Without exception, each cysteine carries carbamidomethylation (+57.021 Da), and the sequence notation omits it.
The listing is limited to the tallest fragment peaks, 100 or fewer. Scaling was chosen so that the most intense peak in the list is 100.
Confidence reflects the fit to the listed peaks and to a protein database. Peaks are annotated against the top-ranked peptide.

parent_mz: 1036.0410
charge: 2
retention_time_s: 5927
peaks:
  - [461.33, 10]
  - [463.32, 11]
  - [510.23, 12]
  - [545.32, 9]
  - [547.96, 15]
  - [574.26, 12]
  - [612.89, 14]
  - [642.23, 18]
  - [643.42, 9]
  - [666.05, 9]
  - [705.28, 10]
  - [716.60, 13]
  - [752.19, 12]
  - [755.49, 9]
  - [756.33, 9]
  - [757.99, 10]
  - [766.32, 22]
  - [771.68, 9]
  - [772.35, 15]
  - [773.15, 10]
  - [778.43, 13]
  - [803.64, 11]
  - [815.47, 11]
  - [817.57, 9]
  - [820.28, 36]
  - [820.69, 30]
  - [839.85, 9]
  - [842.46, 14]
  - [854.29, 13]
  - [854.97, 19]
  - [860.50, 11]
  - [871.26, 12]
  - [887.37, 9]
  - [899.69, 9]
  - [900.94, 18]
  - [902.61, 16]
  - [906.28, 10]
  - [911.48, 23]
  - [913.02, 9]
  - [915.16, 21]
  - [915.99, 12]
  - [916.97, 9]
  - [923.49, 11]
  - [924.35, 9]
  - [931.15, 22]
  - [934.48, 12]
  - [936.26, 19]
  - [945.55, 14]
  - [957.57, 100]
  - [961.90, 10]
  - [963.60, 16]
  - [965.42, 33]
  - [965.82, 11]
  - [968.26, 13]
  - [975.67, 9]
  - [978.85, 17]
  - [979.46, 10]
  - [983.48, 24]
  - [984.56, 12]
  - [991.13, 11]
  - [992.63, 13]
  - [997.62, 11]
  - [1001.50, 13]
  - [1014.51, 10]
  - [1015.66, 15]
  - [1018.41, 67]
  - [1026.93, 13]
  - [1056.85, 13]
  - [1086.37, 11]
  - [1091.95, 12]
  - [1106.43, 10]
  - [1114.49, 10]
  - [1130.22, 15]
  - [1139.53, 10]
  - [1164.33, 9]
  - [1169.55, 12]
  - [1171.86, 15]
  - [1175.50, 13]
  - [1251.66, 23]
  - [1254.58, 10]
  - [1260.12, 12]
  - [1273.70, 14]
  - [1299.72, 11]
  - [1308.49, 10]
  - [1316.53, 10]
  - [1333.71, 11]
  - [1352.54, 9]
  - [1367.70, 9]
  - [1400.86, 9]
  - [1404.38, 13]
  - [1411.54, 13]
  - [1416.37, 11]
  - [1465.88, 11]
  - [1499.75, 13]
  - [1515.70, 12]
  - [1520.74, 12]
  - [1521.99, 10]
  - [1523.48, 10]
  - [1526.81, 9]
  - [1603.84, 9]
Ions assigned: y7+ = 820.28; y8+ = 957.57; y9+ = 1056.85; b9+ = 902.61; b10+ = 1015.66; b12+ = 1251.66; b15+ = 1520.74; b8-H2O+ = 755.49; b10-H2O+ = 997.62
Peptide call: LGGTIDDTELVHGLVFTQR
Posterior probability: 99%
Could also be: n/a
Modifications: none | Formula: C91H147N25O30 | Calculated mass: 2070.0746 Da | Precursor mass error: -3.4 ppm | Explained intensity: 16% | Cleavages seen: 5 of 18 | Protein match: T-complex protein 1 subunit delta (AB1Y20_014636, A0AB34IE59) | Residues: 222-240 | Neutral mass: 2070.067 Da | Order not fixed by the main ion series: L1-E9, G13-V15, F16-R19

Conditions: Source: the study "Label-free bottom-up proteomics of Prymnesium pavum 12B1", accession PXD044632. The sample material stems from Prymnesium parvum. Enzymatic digestion was performed using trypsin. Fragmentation was carried out by CID, with Orbitrap Fusion as the instrument. Fragment m/z values are accurate only to about 0.5.